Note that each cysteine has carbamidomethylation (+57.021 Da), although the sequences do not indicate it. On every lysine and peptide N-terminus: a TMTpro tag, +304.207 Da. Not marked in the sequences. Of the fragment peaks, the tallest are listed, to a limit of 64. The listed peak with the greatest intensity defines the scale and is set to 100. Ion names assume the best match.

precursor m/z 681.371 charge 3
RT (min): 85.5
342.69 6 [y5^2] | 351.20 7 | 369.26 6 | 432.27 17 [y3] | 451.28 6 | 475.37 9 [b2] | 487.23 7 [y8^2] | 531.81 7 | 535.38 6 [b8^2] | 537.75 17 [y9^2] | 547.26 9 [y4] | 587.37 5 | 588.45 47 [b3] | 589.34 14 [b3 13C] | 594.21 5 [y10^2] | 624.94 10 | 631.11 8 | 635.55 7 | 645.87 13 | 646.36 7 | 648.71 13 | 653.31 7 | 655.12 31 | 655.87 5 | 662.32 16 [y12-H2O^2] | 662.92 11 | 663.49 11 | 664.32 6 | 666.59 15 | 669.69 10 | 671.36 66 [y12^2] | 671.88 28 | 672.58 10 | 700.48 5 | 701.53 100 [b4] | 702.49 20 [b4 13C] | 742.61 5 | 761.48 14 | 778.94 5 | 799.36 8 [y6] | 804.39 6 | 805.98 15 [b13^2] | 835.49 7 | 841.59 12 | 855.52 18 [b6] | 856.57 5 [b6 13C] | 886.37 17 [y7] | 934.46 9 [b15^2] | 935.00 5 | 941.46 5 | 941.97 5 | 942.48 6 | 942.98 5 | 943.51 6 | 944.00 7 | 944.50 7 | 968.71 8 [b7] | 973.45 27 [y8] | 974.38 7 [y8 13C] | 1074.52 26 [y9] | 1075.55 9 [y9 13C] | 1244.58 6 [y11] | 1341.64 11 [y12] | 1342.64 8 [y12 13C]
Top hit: GLLLPGLTSSDHDAWR, probability 99%
PTMs: only the fixed ones
Elemental formula: C85[13C]7H145N23[15N]2O27
Intensity explained: 61%
Cleavages seen: 13 of 15
Species: Streptomyces formicae

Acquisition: Species: Streptomyces formicae. Sample conditions: material: whole-cell biomass; medium: SFM agar; time: 5 days growth. Peptides were produced with trypsin as the protease. Which instrument and fragmentation? Orbitrap Eclipse and CID. Fragment masses are of low resolution, good to about 0.5 m/z.